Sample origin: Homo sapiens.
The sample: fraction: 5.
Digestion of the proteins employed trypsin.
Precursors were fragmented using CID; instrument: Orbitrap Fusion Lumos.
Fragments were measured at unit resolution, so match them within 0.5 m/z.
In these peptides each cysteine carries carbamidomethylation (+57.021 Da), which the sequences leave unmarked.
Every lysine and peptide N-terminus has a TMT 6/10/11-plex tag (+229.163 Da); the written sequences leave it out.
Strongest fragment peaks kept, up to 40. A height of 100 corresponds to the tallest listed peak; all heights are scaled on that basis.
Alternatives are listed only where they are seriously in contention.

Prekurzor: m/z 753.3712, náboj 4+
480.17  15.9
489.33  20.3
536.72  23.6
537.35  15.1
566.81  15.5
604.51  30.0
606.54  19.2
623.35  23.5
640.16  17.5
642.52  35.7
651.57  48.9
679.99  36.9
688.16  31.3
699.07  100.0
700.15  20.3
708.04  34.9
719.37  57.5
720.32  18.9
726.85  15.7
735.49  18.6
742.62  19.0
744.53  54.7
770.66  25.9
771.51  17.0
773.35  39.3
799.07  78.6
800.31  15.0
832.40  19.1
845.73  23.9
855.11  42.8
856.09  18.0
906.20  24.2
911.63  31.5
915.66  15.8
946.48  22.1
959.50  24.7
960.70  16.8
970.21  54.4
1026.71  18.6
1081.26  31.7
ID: QTVSQWLQTLSGMSASDELDDSQVR
Assignment confidence: very likely
Other contenders: none
Backbone bonds with an ion: 11 of 24
Source protein: Vacuolar protein sorting-associated protein 28 homolog (VPS28, Q9UK41)
Protein's organism: Homo sapiens
Observed mass: 3009.456 Da
Order taken from the database: Q1-Q5, T9-L10, S11-G12, S14-E18, S22-R25
Assignments: y4 = 489.33 | y5 = 604.51 | y6 = 719.37 | y7 = 832.40 | y13(2+) = 726.85 | y15(2+) = 799.07 | y17(2+) = 906.20 | y18(2+) = 970.21 | y19(2+) = 1026.71 | b5 = 773.35 | b6 = 959.50 | b13(2+) = 845.73 | b15-H2O(2+) = 915.66 | b18-H2O(2+) = 1081.26 | y6 M+1 = 720.32